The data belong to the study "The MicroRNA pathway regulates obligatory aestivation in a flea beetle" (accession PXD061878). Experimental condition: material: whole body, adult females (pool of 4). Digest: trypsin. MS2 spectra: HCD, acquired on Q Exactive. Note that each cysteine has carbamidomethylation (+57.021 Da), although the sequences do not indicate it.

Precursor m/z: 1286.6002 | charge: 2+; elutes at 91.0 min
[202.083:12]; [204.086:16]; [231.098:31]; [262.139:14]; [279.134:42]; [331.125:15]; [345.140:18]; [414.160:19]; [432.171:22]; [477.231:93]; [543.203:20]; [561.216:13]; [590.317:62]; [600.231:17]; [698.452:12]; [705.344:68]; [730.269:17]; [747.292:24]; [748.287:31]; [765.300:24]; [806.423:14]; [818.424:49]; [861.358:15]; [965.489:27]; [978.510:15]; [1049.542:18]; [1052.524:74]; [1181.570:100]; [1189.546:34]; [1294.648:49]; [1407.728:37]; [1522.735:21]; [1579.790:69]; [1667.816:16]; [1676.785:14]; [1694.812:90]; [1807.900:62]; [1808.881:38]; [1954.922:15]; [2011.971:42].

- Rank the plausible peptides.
  TENSEGFIDGDLIESFLDLSQDK [0.99]

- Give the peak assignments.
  {"202.083": "internal NS", "231.098": "b2", "262.139": "y2", "331.125": "internal ENS", "345.140": "b3", "414.160": "b4-18", "432.171": "b4", "477.231": "y4", "543.203": "b5-18", "561.216": "b5", "590.317": "y5", "600.231": "b6-18", "705.344": "y6", "747.292": "b7-18", "748.287": "b7-17", "765.300": "b7", "818.424": "y7", "861.358": "b8-17", "965.489": "y8", "1052.524": "y9", "1181.570": "y10", "1294.648": "y11", "1407.728": "y12", "1522.735": "y13", "1579.790": "y14", "1676.785": "y15-18", "1694.812": "y15", "1807.900": "y16", "2011.971": "y18"}

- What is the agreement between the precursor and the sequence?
  Error in ppm: -0.2 (calculated m/z 1286.6005).

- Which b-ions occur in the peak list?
  b2, b3, b4, b5 and b7.

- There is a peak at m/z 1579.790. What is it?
  The ion y14 gives the peak at m/z 1579.790; it corresponds to the last 14 residues (GDLIESFLDLSQDK), charge 1+.

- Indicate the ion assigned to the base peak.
  m/z 1181.570 = y10; the last 10 residues (ESFLDLSQDK), charge 1+.